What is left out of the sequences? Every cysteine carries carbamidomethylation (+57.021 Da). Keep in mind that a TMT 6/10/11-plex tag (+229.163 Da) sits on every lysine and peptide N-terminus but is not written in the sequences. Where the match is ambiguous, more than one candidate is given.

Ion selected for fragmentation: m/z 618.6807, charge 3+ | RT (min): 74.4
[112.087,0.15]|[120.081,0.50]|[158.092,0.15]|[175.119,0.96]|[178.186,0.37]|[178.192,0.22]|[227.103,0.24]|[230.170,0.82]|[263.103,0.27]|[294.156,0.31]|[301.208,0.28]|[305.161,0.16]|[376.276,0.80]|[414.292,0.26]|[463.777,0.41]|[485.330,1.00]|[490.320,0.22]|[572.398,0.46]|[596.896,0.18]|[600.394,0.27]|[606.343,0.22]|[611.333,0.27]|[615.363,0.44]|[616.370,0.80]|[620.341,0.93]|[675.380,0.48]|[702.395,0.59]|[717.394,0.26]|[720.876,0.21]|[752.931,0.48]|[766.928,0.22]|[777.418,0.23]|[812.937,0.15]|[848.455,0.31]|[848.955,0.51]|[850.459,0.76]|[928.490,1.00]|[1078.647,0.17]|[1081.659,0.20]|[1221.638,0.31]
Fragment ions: y1 = 175.12, y5 = 615.36, y6 = 702.40, y8 = 928.49, y13(2+) = 720.88, y14(2+) = 777.42, b1 = 301.21, b2 = 414.29, b3 = 485.33, b4 = 616.37, b7(2+) = 463.78, b10(2+) = 620.34, b12(2+) = 717.39, b13(2+) = 766.93, y1-17 = 158.09, y2-17 = 305.16, b10-18(2+) = 611.33, internal PE = 227.10, immonium R-17 = 112.09, immonium F = 120.08, whole tag = 230.17
Ranked matches:
* ALAMPGRPESPPVFR (very strong)
Mods: only the fixed ones
Intensity explained: 60%
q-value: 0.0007
Protein: KN motif and ankyrin repeat domain-containing protein 2 (KANK2, Q63ZY3)
Residues: 366-380
Residues whose order the peaks leave open: P5-R7, P8-E9

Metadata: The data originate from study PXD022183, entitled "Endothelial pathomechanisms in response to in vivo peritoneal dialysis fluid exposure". Sample organism: Homo sapiens. The digest was prepared with trypsin. Which instrument and fragmentation? Q Exactive and HCD.